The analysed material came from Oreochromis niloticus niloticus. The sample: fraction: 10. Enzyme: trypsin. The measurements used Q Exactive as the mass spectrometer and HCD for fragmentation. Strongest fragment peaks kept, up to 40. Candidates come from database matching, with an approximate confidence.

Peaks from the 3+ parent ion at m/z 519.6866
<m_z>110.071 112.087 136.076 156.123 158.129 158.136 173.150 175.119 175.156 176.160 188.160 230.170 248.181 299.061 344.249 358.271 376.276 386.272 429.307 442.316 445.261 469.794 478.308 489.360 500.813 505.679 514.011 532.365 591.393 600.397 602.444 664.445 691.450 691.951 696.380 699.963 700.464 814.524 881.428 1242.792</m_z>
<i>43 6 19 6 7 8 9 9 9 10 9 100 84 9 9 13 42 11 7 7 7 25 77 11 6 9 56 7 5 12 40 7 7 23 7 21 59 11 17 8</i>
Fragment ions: {"y1": 376.276, "y2": 489.360, "y3": 602.444, "y5": 814.524, "b1": 386.272, "b4^2+": 478.308, "b6^2+": 591.393, "b4-NH3^2+": 469.794, "prec-NH3^3+": 514.011, "Imm-R-NH3": 112.087, "cleaved tag": 230.170}
Candidate: [TMT6plex]-RK[TMT6plex]PDILK[TMT6plex], very high
Theoretical neutral mass: 1556.0382 Da | Share of listed intensity explained: 46% | Bonds covered: 5 of 6 | From protein: Chloride intracellular channel protein (CLIC1, I3KUE9) | Neutral mass: 1556.038 Da